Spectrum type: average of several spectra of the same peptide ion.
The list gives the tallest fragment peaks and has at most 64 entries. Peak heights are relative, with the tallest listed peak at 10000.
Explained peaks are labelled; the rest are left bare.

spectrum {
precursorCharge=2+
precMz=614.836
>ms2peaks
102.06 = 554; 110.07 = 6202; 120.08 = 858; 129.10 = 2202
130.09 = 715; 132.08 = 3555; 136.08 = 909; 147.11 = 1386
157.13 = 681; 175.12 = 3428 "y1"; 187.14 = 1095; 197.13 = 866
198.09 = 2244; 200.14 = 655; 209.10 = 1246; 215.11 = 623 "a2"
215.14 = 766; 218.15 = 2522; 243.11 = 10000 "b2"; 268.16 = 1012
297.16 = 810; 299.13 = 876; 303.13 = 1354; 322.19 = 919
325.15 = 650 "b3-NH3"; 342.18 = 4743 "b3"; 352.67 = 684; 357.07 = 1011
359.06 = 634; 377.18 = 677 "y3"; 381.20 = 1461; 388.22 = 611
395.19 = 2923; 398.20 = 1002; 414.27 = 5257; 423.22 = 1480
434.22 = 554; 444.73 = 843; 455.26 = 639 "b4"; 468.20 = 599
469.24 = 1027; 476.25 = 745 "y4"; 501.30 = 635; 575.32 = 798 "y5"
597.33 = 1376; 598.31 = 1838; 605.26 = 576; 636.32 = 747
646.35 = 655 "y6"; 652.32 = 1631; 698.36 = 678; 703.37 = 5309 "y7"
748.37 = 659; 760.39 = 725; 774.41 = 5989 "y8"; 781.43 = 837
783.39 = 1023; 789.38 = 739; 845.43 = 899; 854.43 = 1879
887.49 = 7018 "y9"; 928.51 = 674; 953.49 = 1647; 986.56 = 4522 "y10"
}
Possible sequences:
#1 (+57.02)-GQVLAGAVVSDR (99%)
PTMs: carbamidomethylation on the N-terminus; Formula: C51H89N17O18; Matched intensity: 41%; Bonds covered: 9 of 11

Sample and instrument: The sample was prepared from Escherichia coli. The technique used to fragment the peptides was HCD.